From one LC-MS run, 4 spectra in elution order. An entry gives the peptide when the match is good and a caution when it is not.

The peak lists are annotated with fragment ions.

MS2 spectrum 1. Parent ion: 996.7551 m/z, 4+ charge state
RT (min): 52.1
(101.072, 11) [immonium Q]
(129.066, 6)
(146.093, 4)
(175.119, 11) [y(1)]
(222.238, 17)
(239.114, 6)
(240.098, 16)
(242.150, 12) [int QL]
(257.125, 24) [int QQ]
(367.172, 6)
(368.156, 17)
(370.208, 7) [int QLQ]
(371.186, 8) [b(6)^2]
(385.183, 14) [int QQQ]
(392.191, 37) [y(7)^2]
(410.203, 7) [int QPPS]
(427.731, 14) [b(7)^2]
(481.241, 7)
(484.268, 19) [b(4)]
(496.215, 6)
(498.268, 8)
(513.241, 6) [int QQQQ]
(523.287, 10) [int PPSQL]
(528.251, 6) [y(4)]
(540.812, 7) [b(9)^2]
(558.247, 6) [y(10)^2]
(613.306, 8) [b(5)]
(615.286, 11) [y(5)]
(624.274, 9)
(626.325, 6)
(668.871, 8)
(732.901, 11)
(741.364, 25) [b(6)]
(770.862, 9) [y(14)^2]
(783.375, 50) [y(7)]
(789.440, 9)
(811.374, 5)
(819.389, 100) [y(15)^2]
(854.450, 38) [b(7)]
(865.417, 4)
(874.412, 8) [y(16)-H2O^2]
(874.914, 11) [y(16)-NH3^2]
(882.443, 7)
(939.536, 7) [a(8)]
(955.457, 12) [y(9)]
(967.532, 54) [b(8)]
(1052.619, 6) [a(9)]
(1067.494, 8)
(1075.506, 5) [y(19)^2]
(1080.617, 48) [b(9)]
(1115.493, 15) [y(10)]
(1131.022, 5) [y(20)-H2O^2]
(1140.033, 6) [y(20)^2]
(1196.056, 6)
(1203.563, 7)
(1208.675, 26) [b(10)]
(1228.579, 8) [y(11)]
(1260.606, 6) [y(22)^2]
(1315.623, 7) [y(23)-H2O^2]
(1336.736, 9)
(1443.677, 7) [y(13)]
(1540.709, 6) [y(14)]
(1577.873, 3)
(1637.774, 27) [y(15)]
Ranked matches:
1. RAQQEQLLLQKQLQQ(deam)QQQQPPSQLC(cam)TAPASSHER [possible, 45%]
2. RAQQEQLLLQKQ(deam)LQQQQQQPPSQLC(cam)TAPASSHER [unlikely, 10%]
3. RAQQEQLLLQKQLQ(deam)QQQQQPPSQLC(cam)TAPASSHER [unlikely, 10%]
4. RAQQEQLLLQKQLQQQQQQ(deam)PPSQLC(cam)TAPASSHER [unlikely, 5%]

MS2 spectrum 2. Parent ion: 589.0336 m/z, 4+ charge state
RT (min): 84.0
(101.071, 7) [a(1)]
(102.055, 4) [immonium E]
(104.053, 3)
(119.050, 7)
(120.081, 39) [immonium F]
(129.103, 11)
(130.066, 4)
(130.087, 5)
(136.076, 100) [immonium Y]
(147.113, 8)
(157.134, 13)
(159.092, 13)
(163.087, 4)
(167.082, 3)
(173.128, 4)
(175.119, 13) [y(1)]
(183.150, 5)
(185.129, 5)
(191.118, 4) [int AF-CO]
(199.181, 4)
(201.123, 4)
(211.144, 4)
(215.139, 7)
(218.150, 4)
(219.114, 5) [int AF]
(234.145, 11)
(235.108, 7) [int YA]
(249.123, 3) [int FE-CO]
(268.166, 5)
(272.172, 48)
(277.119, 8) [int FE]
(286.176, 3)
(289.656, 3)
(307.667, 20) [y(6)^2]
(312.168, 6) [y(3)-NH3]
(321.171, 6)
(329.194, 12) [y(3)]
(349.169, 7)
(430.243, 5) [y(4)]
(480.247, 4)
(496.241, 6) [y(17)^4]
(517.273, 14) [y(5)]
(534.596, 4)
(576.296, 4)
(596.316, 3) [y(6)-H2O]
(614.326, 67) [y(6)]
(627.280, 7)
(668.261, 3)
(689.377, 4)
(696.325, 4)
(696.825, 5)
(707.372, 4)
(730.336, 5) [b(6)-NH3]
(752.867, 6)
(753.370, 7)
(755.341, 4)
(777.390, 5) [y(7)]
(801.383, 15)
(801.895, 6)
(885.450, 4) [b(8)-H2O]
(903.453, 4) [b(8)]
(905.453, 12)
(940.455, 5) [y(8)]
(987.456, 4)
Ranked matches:
1. QKDFLDGVYAFEYYPSTPGR [probable, 90%]
Modified residues: none
Theoretical neutral mass: 2352.1063 Da

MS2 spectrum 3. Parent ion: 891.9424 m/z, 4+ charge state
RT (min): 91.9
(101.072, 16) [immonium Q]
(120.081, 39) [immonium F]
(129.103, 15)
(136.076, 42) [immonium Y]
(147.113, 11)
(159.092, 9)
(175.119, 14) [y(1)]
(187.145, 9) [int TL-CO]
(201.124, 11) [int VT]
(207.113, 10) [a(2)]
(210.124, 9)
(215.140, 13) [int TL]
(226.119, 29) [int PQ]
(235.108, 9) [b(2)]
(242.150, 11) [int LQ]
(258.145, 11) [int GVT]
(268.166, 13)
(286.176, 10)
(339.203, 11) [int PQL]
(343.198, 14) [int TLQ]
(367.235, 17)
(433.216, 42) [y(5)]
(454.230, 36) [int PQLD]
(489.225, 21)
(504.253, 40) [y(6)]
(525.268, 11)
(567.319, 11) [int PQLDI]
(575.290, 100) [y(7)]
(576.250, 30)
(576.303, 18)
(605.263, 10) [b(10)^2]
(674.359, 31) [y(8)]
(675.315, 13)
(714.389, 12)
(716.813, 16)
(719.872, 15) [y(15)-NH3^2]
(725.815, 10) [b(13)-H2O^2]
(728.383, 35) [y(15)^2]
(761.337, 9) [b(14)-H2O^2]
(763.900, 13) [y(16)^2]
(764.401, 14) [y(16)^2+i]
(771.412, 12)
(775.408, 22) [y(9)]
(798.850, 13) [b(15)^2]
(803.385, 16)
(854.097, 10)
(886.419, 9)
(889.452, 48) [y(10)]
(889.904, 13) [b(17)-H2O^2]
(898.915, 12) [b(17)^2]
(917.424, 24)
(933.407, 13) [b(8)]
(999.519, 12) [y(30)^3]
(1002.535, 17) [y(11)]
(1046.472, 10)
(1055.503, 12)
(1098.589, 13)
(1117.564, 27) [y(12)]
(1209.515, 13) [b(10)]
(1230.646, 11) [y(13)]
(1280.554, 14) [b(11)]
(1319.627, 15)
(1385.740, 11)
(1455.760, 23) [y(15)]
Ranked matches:
1. YAGEFEHVFEASTAGVTLQAPQLDINTVAAGGGSR with an M+1 precursor [probable, 90%]
Modified residues: none
Theoretical neutral mass: 3562.7328 Da

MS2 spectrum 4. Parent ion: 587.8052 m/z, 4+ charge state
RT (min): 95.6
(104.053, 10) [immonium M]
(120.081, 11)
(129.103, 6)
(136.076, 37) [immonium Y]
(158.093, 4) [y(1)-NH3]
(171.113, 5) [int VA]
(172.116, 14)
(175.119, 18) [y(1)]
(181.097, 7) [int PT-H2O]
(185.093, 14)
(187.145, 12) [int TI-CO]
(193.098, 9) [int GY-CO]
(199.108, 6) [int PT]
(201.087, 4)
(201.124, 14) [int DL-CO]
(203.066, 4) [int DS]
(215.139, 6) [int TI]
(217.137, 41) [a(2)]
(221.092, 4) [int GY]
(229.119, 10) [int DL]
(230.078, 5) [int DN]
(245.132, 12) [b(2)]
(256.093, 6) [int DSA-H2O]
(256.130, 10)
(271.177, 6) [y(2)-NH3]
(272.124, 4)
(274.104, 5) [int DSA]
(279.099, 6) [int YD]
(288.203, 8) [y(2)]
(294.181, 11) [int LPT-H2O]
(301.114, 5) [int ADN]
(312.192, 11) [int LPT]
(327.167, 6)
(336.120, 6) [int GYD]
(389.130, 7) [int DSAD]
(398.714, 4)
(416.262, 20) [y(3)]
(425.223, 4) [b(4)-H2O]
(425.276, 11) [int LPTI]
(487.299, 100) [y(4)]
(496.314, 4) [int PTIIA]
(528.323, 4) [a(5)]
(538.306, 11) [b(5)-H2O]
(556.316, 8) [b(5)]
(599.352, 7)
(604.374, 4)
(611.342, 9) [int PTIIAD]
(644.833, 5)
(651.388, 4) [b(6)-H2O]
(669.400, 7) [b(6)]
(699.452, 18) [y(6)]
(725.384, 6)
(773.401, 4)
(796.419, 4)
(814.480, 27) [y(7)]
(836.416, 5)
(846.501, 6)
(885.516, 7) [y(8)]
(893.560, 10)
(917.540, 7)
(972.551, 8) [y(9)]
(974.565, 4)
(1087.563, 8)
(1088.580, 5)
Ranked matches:
1. MLPTIIADNAGYDSADLVAQLR with an M+1 precursor [probable, 90%]
Modified residues: none
Theoretical neutral mass: 2346.1889 Da

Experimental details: The sample originates from Homo sapiens. Sample conditions: material: kidney tissue; method: LC-MS/MS, Q Exactive HF. Proteolytic enzyme: trypsin. The spectra were recorded with HCD fragmentation.